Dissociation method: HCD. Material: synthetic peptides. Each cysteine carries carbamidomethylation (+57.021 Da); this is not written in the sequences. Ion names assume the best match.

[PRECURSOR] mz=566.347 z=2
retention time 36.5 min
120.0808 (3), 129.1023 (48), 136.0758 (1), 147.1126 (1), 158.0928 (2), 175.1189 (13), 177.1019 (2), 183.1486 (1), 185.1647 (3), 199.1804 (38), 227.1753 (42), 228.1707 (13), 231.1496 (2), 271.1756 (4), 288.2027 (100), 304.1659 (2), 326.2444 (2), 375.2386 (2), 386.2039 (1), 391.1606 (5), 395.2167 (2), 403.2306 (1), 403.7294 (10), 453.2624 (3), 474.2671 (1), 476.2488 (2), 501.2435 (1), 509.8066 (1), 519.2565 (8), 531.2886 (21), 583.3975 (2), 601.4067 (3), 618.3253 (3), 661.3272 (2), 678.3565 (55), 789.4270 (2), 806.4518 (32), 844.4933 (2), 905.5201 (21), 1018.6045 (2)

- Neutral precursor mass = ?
  A neutral mass of 1130.679 Da follows from (m/z − 1.00728) × 2.

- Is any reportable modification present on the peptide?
  No modification to report.

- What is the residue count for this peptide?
  A total of 10 residues.

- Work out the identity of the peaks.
  y1 +R (175.1189), y2 +I (288.2027), y3 +D (403.2306), y4 +A (474.2671), y5 +G (531.2886), y6 +F (678.3565), y7 +K (806.4518), y7(2+) (403.7294), y8 +V (905.5201), y8(2+) (453.2624), y9 +L (1018.6045), y9(2+) (509.8066), b2 +LL (227.1753), b3 +V (326.2444), b5 +KF (601.4067), b8 +GAD (844.4933), y1-NH3 (158.0928), y2-NH3 (271.1756), y3-NH3 (386.2039), y6-NH3 (661.3272), y7-NH3 (789.4270), y7-NH3(2+) (395.2167), b5-H2O (583.3975), a2 (199.1804), int(VK) (228.1707), int(VKF) (375.2386), int(FGAD) (391.1606), Imm-F (120.0808)

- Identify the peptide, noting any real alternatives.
  LLVKFGADIR (0.99)

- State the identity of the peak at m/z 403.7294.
  Ion: y7(2+). m/z: 403.7294. Corresponds to the last 7 residues (KFGADIR), charge 2+.

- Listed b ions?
  b2, b3, b5 and b8.

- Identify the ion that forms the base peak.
  Ion: y2. m/z: 288.2027. Corresponds to the last 2 residues (IR), charge 1+.

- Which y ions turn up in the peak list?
  y1, y2, y3, y4, y5, y6, y7, y8 and y9.